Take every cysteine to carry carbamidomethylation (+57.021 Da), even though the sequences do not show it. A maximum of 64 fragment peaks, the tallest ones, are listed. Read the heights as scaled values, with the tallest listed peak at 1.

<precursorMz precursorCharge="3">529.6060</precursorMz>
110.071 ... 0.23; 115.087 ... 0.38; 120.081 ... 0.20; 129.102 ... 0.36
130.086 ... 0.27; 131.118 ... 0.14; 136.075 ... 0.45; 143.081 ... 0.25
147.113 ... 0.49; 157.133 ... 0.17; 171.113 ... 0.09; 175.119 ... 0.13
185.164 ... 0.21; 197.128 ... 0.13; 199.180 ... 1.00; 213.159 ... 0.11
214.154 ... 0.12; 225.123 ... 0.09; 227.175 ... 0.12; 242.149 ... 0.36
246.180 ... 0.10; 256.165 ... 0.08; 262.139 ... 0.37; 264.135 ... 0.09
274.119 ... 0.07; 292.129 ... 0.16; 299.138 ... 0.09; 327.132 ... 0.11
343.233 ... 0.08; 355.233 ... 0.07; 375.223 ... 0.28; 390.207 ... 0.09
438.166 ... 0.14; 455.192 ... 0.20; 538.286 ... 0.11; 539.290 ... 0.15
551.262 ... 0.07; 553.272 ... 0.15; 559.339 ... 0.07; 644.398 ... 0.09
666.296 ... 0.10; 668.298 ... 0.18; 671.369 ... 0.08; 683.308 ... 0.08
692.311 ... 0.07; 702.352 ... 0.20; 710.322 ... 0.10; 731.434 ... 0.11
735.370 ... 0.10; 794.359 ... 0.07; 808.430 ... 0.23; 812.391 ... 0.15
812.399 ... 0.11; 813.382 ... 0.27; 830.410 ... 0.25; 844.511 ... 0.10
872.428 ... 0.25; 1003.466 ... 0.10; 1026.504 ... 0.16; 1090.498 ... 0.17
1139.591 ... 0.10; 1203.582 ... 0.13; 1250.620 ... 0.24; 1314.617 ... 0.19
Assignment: AAIQLSMHDVM(ox)GAVK, 99%
Calculated monoisotopic mass: 1585.7956 Da
Error: +0.3 ppm
Cleavages seen: 9 of 14
Measured neutral mass: 1585.796 Da
Peak annotations:
110.07: imm(H)
115.09: a2+
129.10: y1-H2O+
130.09: y1-NH3+
143.08: b2+
147.11: y1+
246.18: y2+
256.17: b3+
355.23: int(IQL)
671.37: y7-CH4SO+
735.37: y7+
808.43: y8-CH4SO+
872.43: y8+
1003.47: y9+
1026.50: y10-CH4SO+
1090.50: y10+
1139.59: y11-CH4SO+
1203.58: y11+
1314.62: y12-NH3+

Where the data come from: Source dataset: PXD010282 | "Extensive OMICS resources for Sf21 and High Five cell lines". The study's record names Spodoptera frugiperda and Trichoplusia ni. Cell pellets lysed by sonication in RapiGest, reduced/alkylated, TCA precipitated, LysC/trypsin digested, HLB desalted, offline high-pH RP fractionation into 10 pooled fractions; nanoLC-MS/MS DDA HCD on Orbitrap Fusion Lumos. Sample conditions: strain: Sf21; material: cells; extract: tryptic peptides, high pH reversed-phase prefractionated; method: MaxQuant Andromeda peak list, HCD FTMS. Proteolysis: trypsin. Charge deconvolution was applied to those fragments whose charge was readable.